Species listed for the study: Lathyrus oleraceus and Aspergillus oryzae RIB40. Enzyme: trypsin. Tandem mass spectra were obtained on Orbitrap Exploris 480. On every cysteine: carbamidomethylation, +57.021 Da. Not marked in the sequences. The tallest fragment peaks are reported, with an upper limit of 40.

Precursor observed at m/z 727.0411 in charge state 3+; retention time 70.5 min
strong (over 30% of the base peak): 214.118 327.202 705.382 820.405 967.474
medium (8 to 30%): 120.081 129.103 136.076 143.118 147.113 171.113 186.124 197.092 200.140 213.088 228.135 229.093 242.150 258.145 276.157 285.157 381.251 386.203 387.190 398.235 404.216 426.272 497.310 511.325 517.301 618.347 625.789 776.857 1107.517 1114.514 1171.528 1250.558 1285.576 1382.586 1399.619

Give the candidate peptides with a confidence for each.
VNLVALGINNGM(+15.99)FDSTLQEK, 0.99

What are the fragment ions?
214.118	b2
327.202	b3
967.474	y8
820.405	y7
705.382	y6
1171.528	y10
120.081	imm. F
197.092	b2-NH3
404.216	y3
497.310	b5
242.150	int(LQ)
1399.619	y12
276.157	y2
143.118	int(VA-CO)
517.301	y4
618.347	y5
1285.576	y11
171.113	int(VA)
387.190	y3-NH3
228.135	int(NL)
258.145	y2-H2O
147.113	y1
1114.514	y9
386.203	y3-H2O
129.103	y1-H2O
200.140	int(NL-CO)
426.272	b4
186.124	a2
776.857	y14-NH3²⁺
229.093	int(NN)
285.157	int(GIN)
1382.586	y12-NH3

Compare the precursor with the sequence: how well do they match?
theoretical_mz=727.0403; error=+1.1 ppm.

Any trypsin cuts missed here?
None present.

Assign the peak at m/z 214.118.
m/z 214.118 is identified as b2, representing the first 2 residues (VN), charge 1+.

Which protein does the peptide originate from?
Carboxypeptidase (AO090012000706, Q2UC77, Aspergillus oryzae), residues 227 to 246.